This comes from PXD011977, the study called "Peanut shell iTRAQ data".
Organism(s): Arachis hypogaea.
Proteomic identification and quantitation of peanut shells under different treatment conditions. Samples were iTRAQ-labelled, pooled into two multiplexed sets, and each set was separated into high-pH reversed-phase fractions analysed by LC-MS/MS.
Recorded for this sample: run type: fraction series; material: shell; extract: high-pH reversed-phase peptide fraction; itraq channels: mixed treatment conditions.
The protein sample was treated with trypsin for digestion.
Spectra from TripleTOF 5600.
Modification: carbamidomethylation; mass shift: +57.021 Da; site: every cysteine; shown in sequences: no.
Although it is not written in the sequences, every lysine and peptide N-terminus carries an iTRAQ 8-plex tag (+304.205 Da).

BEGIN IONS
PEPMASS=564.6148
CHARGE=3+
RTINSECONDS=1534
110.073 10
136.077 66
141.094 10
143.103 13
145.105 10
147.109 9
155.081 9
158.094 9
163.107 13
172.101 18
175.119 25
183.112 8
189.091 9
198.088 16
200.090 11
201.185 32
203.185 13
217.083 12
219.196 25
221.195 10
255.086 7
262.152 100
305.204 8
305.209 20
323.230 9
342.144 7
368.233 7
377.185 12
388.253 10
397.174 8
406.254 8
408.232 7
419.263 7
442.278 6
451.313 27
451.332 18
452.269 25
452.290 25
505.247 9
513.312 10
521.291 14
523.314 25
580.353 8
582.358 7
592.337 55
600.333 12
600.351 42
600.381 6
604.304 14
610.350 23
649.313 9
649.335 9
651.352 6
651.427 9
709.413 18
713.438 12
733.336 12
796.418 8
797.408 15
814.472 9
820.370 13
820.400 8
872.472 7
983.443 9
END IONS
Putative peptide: FASVYSEVQN[Deamidated]SR (firm)
Molecular formula: C67[13C]7H114N19[15N]O25; Error: -14.4 ppm; Cleavages seen: 11 of 11; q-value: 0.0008; Measured neutral mass: 1690.823 Da
Assigned peaks:
- 136.077: immonium Y
- 158.094: y1-NH3+
- 175.119: y1+
- 189.091: y3++
- 217.083: int(SE)
- 262.152: y2+
- 305.209: whole tag
- 377.185: y3+
- 452.290: b1+
- 505.247: y4+
- 523.314: b2+
- 582.358: a3+
- 592.337: b3-H2O+
- 604.304: y5+
- 610.350: b3+
- 709.413: b4+
- 733.336: y6+
- 820.370: y7+
- 872.472: b5+
- 983.443: y8+